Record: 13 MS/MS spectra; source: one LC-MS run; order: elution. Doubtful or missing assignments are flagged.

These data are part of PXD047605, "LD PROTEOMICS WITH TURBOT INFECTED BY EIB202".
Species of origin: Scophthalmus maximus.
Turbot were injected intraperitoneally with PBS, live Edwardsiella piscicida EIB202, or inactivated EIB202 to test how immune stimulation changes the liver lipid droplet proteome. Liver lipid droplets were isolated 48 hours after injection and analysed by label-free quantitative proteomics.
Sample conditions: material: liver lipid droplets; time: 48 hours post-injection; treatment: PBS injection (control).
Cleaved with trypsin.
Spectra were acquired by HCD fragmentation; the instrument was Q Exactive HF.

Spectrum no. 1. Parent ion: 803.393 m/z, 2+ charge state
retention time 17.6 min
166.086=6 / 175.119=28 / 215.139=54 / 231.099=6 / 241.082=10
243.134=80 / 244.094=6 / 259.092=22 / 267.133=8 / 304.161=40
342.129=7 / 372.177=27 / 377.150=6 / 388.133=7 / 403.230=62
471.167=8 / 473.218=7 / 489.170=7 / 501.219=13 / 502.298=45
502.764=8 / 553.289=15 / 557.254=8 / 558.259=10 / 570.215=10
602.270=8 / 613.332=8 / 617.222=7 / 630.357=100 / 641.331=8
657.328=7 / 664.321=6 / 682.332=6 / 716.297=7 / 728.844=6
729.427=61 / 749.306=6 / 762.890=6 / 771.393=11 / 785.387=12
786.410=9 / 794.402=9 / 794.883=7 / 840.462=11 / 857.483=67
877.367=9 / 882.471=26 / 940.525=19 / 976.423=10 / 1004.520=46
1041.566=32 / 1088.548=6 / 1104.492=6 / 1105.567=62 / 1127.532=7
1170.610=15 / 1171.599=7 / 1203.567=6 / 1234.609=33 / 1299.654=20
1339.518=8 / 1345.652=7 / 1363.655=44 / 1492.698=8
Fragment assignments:
y1 175.119
a2 215.139
int(ET) 231.099
int(EE-H2O) 241.082
b2 243.134
int(EE) 259.092
y2 304.161
b3 372.177
int(TM(ox)Q) 377.150
int(EEE) 388.133
y3 403.230
b4 501.219
y4 502.298
y8^2+ 502.764
y9^2+ 553.289
b5 602.270
y5-NH3 613.332
y5 630.357
y11^2+ 682.332
y6 729.427
b6 749.306
p-CH4SO^2+ 771.393
p-NH3^2+ 794.883
y7-NH3 840.462
y7 857.483
b7 877.367
y8-CH4SO 940.525
b8 976.423
y8 1004.520
y9-CH4SO 1041.566
y9-NH3 1088.548
b9 1104.492
y9 1105.567
y10-CH4SO 1170.610
b10 1203.567
y10 1234.609
y11-CH4SO 1299.654
y11-H2O 1345.652
y11 1363.655
y12 1492.698
Putative IDs: {"IEEETM(ox)QVQVVER": "99%"}
Elemental formula: C66H112N18O26S | Bond coverage: 12 of 12 | Residues the ladder does not order: none

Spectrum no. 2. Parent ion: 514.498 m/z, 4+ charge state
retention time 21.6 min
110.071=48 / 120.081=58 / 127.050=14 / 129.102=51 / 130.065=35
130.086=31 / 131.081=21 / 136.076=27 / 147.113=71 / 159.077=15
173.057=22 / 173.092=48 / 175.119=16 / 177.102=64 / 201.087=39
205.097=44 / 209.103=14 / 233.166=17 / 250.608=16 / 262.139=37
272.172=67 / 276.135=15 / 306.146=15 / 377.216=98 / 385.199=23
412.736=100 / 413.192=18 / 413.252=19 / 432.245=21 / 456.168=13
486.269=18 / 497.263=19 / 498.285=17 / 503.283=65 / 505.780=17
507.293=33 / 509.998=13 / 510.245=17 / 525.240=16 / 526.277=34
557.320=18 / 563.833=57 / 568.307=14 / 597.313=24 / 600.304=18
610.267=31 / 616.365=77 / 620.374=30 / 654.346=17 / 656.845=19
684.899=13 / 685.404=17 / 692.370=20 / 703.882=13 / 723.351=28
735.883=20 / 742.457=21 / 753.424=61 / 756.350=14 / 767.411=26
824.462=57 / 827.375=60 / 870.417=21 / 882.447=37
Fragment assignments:
imm. H 110.071
y1 175.119
p-H2O^4+ 509.998
p-NH3^4+ 510.245
y4 557.320
y9-CH4SO^2+ 568.307
y9^2+ 600.304
y10^2+ 656.845
y11^2+ 692.370
y12-CH4SO^2+ 703.882
y12^2+ 735.883
Putative IDs: {"HGM(ox)WGSALEM(ox)HTKPWVR": "90%"}
Elemental formula: C91H135N27O24S2 | Bond coverage: 6 of 16 | Residues the ladder does not order: H1-G5, E9-K13, P14-V16

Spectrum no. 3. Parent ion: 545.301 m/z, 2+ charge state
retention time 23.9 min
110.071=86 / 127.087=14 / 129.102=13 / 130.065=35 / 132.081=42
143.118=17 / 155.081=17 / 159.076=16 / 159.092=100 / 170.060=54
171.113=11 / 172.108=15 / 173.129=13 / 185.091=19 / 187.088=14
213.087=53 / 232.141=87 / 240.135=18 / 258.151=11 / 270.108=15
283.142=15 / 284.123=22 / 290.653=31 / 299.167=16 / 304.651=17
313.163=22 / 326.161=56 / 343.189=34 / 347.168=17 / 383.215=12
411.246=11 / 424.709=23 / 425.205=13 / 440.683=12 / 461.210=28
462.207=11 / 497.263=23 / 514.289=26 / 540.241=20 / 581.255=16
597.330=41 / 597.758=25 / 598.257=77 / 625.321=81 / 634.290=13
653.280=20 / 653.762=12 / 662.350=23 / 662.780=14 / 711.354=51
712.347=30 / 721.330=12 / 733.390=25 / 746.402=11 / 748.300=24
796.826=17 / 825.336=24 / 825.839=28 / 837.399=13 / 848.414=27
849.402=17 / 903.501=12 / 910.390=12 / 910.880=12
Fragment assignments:
y1-H2O 129.102
b3-H2O 240.135
y6 662.350
y7 733.390
y9 903.501
Putative IDs: {"VSAVAPSSPFK": "70%", "something else": "30%"}

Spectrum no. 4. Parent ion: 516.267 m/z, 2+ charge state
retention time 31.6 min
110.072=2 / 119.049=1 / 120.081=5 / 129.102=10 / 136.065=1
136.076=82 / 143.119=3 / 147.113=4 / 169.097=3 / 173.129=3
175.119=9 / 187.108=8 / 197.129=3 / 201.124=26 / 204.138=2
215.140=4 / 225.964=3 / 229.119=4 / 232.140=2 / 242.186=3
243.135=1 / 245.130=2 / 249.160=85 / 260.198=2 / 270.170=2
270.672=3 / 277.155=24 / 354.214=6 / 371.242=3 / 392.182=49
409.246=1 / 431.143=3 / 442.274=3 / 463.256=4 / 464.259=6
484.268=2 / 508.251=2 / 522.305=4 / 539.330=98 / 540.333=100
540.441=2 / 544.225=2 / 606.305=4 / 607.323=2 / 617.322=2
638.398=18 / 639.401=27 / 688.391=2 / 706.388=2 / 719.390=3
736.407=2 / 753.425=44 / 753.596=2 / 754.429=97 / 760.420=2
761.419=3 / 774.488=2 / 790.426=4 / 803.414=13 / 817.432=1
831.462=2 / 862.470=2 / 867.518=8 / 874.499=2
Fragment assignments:
y1-H2O 129.102
y1 147.113
a2 201.124
b2 229.119
y2-H2O 242.186
y2 260.198
y6 688.391
y7 803.414
Putative IDs: {"DIDEDAILK": "40%", "something else": "60%"}
Probably co-isolated: YIDVPAPVR (2+, m/z 515.29): y1 175.119, b2 277.155, y3 371.242, b3 392.182, y5 539.330, y6 638.398, y7 753.425

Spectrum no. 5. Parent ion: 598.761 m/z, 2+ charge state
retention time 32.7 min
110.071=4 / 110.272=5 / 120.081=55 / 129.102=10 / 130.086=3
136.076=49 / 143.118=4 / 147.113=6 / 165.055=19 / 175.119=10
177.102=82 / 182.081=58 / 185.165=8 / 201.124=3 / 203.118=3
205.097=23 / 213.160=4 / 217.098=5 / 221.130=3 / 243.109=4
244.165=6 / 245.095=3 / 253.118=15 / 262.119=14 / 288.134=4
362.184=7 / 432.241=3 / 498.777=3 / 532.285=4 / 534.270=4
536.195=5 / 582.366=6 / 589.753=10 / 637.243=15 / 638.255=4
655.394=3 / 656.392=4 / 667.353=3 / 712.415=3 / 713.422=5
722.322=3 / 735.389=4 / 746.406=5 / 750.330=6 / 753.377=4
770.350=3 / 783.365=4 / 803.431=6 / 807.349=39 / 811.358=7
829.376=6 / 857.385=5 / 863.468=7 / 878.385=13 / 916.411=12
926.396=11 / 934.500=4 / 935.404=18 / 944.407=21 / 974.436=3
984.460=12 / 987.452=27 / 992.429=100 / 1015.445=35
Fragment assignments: nothing assigned
Putative IDs: no reliable match

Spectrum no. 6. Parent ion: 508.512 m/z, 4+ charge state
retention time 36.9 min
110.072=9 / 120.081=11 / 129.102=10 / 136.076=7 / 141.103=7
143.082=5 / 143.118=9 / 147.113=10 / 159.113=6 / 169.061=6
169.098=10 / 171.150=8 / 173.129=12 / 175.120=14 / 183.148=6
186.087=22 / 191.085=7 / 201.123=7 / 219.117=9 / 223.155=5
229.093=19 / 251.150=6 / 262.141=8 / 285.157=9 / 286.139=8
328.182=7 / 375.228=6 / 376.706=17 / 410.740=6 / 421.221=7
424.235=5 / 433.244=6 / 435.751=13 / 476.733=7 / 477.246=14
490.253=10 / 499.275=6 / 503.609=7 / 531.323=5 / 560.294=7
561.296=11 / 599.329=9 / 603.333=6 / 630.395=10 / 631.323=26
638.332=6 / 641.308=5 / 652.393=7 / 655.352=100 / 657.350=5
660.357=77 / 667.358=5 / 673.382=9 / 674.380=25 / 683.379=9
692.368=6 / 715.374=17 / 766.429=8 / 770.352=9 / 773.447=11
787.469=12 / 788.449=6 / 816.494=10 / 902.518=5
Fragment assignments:
imm. H 110.072
b2-NH3 169.061
y1 175.120
b2 186.087
b3 285.157
y10^3+ 421.221
y12^3+ 477.246
y10-CH4SO^2+ 599.329
y10^2+ 631.323
y5 652.393
y12-CH4SO^2+ 683.379
y12^2+ 715.374
y7 902.518
Putative IDs: {"GQVVSMPAPM(ox)DHINLHIR": "90%"}
Elemental formula: C87H143N27O25S2 | Bond coverage: 7 of 17 | Residues the ladder does not order: G1-Q2, V4-M6, P7-A8, P9-D11, H12-I13, N14-I17

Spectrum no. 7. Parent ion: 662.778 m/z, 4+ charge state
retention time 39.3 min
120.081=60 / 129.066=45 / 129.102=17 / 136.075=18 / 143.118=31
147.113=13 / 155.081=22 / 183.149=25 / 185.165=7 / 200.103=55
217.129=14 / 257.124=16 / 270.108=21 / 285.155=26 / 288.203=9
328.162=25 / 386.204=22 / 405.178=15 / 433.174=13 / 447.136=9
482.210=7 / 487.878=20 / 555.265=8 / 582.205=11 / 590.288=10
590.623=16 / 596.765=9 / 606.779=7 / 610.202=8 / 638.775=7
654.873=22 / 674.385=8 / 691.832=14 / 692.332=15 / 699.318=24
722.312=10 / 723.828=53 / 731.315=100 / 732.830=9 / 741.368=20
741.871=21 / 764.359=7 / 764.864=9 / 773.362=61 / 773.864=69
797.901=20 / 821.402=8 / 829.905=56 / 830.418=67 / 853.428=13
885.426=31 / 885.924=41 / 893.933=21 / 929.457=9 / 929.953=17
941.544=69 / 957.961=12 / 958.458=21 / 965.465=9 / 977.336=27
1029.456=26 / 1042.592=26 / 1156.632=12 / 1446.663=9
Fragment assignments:
imm. F 120.081
y1-H2O 129.102
imm. Y 136.075
y1 147.113
b4-H2O 447.136
y12^3+ 487.878
y9^2+ 596.765
b5-H2O 610.202
y12-CH4SO^2+ 699.318
y12-H2O^2+ 722.312
y12^2+ 731.315
y8-CH4SO 965.465
b8 977.336
y8 1029.456
Putative IDs: {"EMM(ox)GYSDFPIPGDYPNYM(ox)HHSK": "35%", "EM(ox)MGYSDFPIPGDYPNYM(ox)HHSK": "20%", "something else": "45%"}

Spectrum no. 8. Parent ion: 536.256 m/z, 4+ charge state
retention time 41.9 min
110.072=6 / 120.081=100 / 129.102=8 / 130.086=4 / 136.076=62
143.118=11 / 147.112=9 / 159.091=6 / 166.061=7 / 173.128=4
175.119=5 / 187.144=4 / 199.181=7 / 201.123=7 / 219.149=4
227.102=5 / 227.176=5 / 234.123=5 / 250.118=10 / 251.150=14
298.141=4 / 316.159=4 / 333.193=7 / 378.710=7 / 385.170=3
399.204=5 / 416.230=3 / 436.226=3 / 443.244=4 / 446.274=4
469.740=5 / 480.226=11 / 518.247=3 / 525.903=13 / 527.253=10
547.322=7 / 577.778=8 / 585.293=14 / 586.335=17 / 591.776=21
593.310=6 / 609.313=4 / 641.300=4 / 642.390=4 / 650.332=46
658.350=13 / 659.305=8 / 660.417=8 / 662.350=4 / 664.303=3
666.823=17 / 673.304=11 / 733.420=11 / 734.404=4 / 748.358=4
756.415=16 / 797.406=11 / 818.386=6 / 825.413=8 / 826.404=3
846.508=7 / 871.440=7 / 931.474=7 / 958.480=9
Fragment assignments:
imm. H 110.072
imm. F 120.081
y1-H2O 129.102
y1-NH3 130.086
imm. Y 136.076
y1 147.112
imm. W 159.091
int(PE) 227.102
b2 251.150
y2 333.193
y6^2+ 399.204
y3-CH4SO 416.230
b8^2+ 469.740
y3 480.226
b9-H2O^2+ 518.247
b9^2+ 527.253
y5-CH4SO 586.335
b10^2+ 591.776
y4 593.310
y5 650.332
b11-H2O^2+ 664.303
b11^2+ 673.304
y6 797.406
Putative IDs: {"IHSM(ox)KPEVDEYFGLM(ox)WK": "99%"}
Elemental formula: C98H144N22O28S2 | Bond coverage: 10 of 16 | Residues the ladder does not order: I1-H2, S3-V8
Probably co-isolated: NYYTHLC(cam)PDWLK (3+, m/z 537.25): y3 446.274, y5 658.350, y6 818.386, y7 931.474

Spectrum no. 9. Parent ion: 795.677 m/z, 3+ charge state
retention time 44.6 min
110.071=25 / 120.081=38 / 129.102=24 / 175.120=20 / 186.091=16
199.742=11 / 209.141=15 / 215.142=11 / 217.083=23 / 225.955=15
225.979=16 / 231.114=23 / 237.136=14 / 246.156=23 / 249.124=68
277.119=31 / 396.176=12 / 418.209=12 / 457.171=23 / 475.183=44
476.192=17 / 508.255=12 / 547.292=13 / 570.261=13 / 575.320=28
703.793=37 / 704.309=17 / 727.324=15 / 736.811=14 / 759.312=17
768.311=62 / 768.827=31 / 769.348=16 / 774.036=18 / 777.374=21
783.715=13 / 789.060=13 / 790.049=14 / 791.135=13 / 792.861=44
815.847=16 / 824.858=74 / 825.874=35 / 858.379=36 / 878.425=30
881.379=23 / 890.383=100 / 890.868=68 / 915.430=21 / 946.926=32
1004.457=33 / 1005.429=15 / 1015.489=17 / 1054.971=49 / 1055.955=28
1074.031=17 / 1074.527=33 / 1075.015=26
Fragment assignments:
imm. H 110.071
imm. F 120.081
y1 175.120
int(TD) 217.083
y2 246.156
a2 249.124
b2 277.119
b4-H2O 475.183
y5 575.320
y12^2+ 703.793
y13-H2O^2+ 759.312
y13^2+ 768.311
y7 777.374
y14-CH4SO^2+ 792.861
y14-H2O^2+ 815.847
y14^2+ 824.858
y15-CH4SO^2+ 858.379
y8 878.425
y15-H2O^2+ 881.379
y15^2+ 890.383
y16^2+ 946.926
y9 1015.489
y18^2+ 1054.971
Putative IDs: {"EFTDLMIEM(ox)EDHTSDLSEAR": "99%"}
Elemental formula: C98H153N25O40S2 | Bond coverage: 12 of 19 | Residues the ladder does not order: E1-F2, T3-D4, M9-D11, S14-D15, L16-E18

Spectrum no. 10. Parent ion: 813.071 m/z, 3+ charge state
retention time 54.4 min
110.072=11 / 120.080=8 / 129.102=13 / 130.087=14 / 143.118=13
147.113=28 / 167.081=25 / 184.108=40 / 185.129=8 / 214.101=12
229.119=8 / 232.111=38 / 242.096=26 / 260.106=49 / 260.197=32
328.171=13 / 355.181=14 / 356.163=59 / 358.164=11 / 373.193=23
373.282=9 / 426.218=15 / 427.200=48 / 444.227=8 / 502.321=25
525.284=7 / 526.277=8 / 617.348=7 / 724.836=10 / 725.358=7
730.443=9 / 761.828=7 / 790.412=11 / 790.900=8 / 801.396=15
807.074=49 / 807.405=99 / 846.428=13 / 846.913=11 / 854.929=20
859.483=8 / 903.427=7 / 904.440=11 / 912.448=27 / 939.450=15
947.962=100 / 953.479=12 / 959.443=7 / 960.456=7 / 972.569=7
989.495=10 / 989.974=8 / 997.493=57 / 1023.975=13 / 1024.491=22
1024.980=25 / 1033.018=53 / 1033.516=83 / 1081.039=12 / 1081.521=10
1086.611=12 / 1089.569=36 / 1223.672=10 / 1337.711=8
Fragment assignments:
imm. H 110.072
y1-H2O 129.102
y1-NH3 130.087
y1 147.113
int(IA) 185.129
int(LD) 229.119
a2 232.111
b2-H2O 242.096
b2 260.106
y2 260.197
b3-H2O 355.181
b3-NH3 356.163
int(ELD) 358.164
b3 373.193
y3 373.282
b4-H2O 426.218
b4-NH3 427.200
b4 444.227
y4 502.321
b5-H2O 525.284
b5-NH3 526.277
y5 617.348
y6 730.443
y13^2+ 790.412
p-H2O^3+ 807.074
p-NH3^3+ 807.405
y14-NH3^2+ 846.428
y14^2+ 854.929
y7 859.483
y15-H2O^2+ 903.427
y15^2+ 912.448
y16-NH3^2+ 939.450
y16^2+ 947.962
b17-H2O^2+ 959.443
y8 972.569
y17^2+ 997.493
b18-H2O^2+ 1023.975
y18-NH3^2+ 1024.491
y18^2+ 1033.018
y18^2+ M+1 1033.516
y19-NH3^2+ 1081.039
y9 1086.611
y19^2+ 1089.569
y10 1223.672
y11 1337.711
Putative IDs: {"QMIAVADENQNHNLELDEILK": "99%"}
Elemental formula: C103H169N29O37S | Bond coverage: 18 of 20 | Residues the ladder does not order: Q1-M2, N9-Q10

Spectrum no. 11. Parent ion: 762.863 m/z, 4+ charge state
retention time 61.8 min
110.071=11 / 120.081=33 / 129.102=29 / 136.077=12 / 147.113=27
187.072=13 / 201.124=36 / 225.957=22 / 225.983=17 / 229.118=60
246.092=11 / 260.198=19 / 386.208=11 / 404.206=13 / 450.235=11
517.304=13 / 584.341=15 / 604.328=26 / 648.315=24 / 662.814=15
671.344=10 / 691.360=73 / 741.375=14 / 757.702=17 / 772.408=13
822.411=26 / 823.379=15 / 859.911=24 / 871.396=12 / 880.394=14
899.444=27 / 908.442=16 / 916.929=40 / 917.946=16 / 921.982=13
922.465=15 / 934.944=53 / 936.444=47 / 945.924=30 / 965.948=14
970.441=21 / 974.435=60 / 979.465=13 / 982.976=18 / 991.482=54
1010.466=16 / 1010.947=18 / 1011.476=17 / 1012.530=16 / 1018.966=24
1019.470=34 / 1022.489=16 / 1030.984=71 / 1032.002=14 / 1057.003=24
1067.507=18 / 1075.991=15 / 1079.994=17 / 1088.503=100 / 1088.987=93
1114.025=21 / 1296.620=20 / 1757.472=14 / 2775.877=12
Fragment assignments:
imm. H 110.071
imm. F 120.081
y1-H2O 129.102
y1 147.113
y3-H2O 386.208
b8^2+ 450.235
y4 517.304
b5 584.341
y5 604.328
y6 691.360
y7 822.411
y14^2+ 823.379
b8 899.444
b16^2+ 934.944
y8 936.444
b17-NH3^2+ 982.976
b17^2+ 991.482
b9 1012.530
y17^2+ 1018.966
y17^2+ M+1 1019.470
b18^2+ 1057.003
y9 1067.507
b19^2+ 1114.025
Putative IDs: {"VKQEVGEELFDEAHEQLMNMSSLQEK": "90%"}
Elemental formula: C129H206N34O47S2 | Bond coverage: 12 of 25 | Residues the ladder does not order: V1-V5, G6-E8, F10-E12, A13-Q16, L23-E25

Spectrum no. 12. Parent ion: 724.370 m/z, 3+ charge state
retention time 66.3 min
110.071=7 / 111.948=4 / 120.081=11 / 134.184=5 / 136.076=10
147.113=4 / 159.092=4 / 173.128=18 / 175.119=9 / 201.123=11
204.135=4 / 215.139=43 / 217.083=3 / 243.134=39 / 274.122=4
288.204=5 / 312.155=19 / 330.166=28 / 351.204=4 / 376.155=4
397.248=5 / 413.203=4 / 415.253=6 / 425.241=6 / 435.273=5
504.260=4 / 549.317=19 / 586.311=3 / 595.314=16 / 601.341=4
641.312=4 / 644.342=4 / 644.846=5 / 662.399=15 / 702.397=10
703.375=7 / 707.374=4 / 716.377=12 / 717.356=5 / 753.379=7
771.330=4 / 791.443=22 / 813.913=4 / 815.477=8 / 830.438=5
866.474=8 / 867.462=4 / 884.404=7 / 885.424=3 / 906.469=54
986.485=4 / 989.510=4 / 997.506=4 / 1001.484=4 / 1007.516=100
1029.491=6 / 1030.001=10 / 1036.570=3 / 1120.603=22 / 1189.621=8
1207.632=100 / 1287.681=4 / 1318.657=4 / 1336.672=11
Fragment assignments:
imm. H 110.071
imm. F 120.081
y1 147.113
imm. W 159.092
a2 173.128
b2 201.123
y2 204.135
y3 351.204
y5 601.341
y11^2+ 644.342
y11^2+ M+1 644.846
y6 702.397
b7 753.379
y14^2+ 813.913
y7 815.477
b8 884.404
y18-CH4SO^2+ 997.506
y18^2+ 1029.491
y18^2+ M+1 1030.001
y11 1287.681
Putative IDs: {"ISGWTHAMPDM(ox)IITHLFGK": "90%"}
Elemental formula: C99H151N25O26S2 | Bond coverage: 11 of 18 | Residues the ladder does not order: G3-T5, H6-A7, P9-I12, H15-L16

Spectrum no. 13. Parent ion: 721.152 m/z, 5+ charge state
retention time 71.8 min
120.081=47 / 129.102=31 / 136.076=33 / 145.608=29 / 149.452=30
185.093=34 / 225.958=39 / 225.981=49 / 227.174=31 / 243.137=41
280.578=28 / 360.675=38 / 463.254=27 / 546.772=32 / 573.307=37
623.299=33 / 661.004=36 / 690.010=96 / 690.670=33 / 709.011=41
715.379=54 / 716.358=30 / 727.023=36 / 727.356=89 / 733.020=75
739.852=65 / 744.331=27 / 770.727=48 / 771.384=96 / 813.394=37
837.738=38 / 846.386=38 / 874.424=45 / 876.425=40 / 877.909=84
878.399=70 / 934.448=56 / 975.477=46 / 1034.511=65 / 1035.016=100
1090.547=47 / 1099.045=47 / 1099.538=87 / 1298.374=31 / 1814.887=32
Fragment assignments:
imm. F 120.081
b5 573.307
y15^3+ 623.299
y16^3+ 661.004
y17^3+ 690.010
y18^3+ 733.020
y12^2+ 739.852
y19^3+ 770.727
y13^2+ 813.394
b8-H2O 846.386
b23^3+ 876.425
y14^2+ 877.909
y15^2+ 934.448
y17^2+ 1034.511
y17^2+ M+1 1035.016
y9 1090.547
y18^2+ 1099.045
y18^2+ M+1 1099.538
Putative IDs: {"M(ox)ALIQM(ox)GSVEEAIESLIEFHNHDLGENHHLR": "90%"}
Elemental formula: C154H241N45O51S2 | Bond coverage: 11 of 30 | Residues the ladder does not order: M1-Q5, M6-A12, H20-H22, L24-R31